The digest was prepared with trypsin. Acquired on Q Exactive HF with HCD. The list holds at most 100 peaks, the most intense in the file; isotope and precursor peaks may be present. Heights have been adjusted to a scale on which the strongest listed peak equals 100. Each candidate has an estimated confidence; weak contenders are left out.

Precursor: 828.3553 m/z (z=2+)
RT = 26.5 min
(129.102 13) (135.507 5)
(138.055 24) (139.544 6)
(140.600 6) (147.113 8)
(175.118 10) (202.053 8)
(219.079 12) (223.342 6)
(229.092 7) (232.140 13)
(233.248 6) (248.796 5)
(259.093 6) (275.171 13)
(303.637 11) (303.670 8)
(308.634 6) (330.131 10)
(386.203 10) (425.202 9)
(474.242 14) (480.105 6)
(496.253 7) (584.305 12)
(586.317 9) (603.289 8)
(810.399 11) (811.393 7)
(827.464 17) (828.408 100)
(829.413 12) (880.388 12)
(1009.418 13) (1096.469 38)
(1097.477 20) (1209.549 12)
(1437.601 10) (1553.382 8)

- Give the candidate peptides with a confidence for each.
  AM(ox)NNLSENYENQGR - 0.99

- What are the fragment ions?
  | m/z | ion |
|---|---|
| 175.118 | y1 |
| 232.140 | y2 |
| 474.242 | y4 |
| 603.289 | y5 |
| 880.388 | y7 |
| 1009.418 | y8 |
| 1096.469 | y9 |
| 1209.549 | y10 |
| 219.079 | b2 |
| 496.253 | b5-CH4SO |
| 1097.477 | y9 isotope |